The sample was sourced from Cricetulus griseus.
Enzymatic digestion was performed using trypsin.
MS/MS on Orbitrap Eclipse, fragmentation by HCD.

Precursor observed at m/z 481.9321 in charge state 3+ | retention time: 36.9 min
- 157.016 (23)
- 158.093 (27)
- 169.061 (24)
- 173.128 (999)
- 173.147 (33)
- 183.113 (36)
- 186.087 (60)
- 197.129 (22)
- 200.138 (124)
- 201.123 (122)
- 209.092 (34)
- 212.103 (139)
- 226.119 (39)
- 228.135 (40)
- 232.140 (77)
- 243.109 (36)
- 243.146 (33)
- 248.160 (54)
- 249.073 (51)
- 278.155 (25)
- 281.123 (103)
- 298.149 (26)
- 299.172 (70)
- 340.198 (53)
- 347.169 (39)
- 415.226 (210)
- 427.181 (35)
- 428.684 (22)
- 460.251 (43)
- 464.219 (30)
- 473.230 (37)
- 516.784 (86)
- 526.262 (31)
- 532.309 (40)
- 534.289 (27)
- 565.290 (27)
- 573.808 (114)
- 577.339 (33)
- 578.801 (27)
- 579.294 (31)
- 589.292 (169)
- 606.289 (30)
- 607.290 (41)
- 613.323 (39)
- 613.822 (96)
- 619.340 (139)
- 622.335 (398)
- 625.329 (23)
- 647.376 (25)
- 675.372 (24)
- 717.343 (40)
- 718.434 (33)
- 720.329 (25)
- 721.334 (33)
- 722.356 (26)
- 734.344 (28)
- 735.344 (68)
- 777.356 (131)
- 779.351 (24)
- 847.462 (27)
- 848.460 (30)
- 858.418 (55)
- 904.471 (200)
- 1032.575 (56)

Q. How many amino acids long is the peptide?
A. 14 residues long.

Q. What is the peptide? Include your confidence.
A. SLPNKGEVSGNLTK
Match confidence: firm, 98%

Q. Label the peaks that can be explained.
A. 173.13 is a2; 622.34 is y12++; 415.23 is y8-H2O++; 904.47 is y9; 619.34 is y6; 212.10 is int(PN); 200.14 is int(NL-CO); 201.12 is b2; 573.81 is y11++; 613.82 is y12-NH3++; 516.78 is y10++; 299.17 is b6++; 1032.58 is y10; 248.16 is y2; 340.20 is int(PNK); 532.31 is y5; 228.14 is int(NL); 183.11 is b2-H2O; 243.15 is int(NK); 526.26 is int(PNKGE); 565.29 is y11-NH3++; 625.33 is int(PNKGEV)

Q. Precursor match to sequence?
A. Compared with the calculated m/z (481.9316), the error amounts to +1.1 ppm.

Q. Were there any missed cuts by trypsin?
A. 1 found, after K5.